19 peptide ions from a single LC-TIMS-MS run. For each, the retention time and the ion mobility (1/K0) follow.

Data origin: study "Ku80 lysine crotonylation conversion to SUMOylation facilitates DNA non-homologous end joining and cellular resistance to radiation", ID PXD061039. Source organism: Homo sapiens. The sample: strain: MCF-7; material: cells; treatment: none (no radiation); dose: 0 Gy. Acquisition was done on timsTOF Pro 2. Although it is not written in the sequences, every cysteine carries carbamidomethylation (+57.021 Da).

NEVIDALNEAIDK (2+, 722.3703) RT 56.0 min; 1/K0 = 1.004
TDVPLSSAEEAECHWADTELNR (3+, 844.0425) RT 51.4 min; 1/K0 = 0.971
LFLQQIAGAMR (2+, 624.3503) RT 58.6 min; 1/K0 = 0.936
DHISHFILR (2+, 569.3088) RT 17.6 min; 1/K0 = 0.924
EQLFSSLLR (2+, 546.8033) RT 52.8 min; 1/K0 = 0.902
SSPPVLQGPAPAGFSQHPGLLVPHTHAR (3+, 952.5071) RT 37.6 min; 1/K0 = 1.071
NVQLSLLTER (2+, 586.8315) RT 40.6 min; 1/K0 = 0.929
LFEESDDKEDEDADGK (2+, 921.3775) RT 10.2 min; 1/K0 = 1.104
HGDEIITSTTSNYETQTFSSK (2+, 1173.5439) RT 30.2 min; 1/K0 = 1.274
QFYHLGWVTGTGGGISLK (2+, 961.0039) RT 55.8 min; 1/K0 = 1.176
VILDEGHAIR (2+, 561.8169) RT 14.2 min; 1/K0 = 0.924
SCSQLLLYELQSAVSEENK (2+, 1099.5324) RT 73.5 min; 1/K0 = 1.233
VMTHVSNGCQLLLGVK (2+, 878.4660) RT 33.8 min; 1/K0 = 1.143
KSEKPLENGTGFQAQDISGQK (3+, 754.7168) RT 14.2 min; 1/K0 = 0.912
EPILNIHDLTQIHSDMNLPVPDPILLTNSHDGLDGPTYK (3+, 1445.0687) RT 79.6 min; 1/K0 = 1.219
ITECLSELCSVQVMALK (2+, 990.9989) RT 64.8 min; 1/K0 = 1.188
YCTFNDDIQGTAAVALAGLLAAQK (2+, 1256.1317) RT 83.5 min; 1/K0 = 1.318
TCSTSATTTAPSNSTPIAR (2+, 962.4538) RT 11.6 min; 1/K0 = 1.140
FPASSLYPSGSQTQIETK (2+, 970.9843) RT 36.8 min; 1/K0 = 1.169